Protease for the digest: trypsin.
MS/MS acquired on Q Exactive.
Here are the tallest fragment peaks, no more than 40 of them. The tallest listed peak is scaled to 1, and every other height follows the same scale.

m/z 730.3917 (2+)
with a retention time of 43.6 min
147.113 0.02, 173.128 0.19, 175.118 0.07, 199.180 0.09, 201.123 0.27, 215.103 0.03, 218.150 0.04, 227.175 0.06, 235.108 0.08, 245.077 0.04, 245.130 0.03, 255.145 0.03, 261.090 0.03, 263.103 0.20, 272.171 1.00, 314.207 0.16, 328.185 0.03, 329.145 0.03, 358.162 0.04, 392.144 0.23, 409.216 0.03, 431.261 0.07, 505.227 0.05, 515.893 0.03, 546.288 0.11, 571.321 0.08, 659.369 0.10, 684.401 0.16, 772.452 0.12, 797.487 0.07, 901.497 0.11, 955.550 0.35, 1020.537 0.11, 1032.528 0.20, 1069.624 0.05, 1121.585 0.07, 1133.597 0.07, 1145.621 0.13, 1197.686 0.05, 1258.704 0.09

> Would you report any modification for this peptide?
Modifications to report: none.

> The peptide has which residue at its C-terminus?
Arginine (R)

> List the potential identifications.
FDELGTLLAIDPR - secure

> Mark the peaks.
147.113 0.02 unknown, 173.128 0.19 unknown, 175.118 0.07 y1+, 199.180 0.09 internal LL-CO, 201.123 0.27 unknown, 215.103 0.03 unknown, 218.150 0.04 unknown, 227.175 0.06 internal LL, 235.108 0.08 a2+, 245.077 0.04 internal DE, 245.130 0.03 unknown, 255.145 0.03 y2-NH3+, 261.090 0.03 unknown, 263.103 0.20 b2+, 272.171 1.00 y2+, 314.207 0.16 unknown, 328.185 0.03 unknown, 329.145 0.03 unknown, 358.162 0.04 internal DEL, 392.144 0.23 b3+, 409.216 0.03 unknown, 431.261 0.07 unknown, 505.227 0.05 b4+, 515.893 0.03 unknown, 546.288 0.11 unknown, 571.321 0.08 y5+, 659.369 0.10 unknown, 684.401 0.16 y6+, 772.452 0.12 unknown, 797.487 0.07 y7+, 901.497 0.11 unknown, 955.550 0.35 y9+, 1020.537 0.11 unknown, 1032.528 0.20 unknown, 1069.624 0.05 unknown, 1121.585 0.07 unknown, 1133.597 0.07 unknown, 1145.621 0.13 unknown, 1197.686 0.05 y11+, 1258.704 0.09 unknown

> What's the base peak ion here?
That peak, m/z 272.171, is y2+: the last 2 residues (PR), charge 1+.

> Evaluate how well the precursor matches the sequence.
We calculate m/z 730.3932, so the error is -2.1 ppm.

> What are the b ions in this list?
b2, b3 and b4.